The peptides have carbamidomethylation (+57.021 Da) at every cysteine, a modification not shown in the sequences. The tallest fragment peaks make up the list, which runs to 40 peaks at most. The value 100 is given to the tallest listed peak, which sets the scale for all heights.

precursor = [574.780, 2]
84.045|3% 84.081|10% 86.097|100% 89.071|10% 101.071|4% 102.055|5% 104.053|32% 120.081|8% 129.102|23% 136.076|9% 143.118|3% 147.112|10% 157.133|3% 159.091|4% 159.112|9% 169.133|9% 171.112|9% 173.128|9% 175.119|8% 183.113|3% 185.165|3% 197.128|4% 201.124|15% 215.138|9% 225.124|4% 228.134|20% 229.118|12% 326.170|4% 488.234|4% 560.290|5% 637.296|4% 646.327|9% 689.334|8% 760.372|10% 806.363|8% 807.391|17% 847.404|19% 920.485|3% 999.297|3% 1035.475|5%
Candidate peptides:
#1 LGMSAEQAWR | very high
Calculated monoisotopic mass: 1147.5444 Da
Backbone bonds with an ion: 7 of 9
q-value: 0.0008
Measured neutral mass: 1147.545 Da
Identified fragments: {"imm L/I": 86.097, "imm M": 104.053, "y7": 847.404, "y6": 760.372, "b2": 171.112, "y5": 689.334, "y1": 175.119, "imm E": 102.055, "y9": 1035.475, "y4": 560.290, "imm W": 159.091, "imm Q": 101.071, "imm E-H2O": 84.045, "a2": 143.118}

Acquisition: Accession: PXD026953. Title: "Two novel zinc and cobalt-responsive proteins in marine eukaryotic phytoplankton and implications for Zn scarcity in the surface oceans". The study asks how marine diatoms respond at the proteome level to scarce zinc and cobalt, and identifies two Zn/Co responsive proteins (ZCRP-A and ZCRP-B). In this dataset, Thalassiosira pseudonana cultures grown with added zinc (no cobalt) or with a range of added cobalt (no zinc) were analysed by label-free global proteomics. The sample: organism: Thalassiosira pseudonana; strain: CCMP1335; material: whole cells; treatment: zinc added (no cobalt); time: log phase; medium: EDTA-buffered trace metal seawater medium. The proteins had been digested by trypsin. The instrument used was Q Exactive.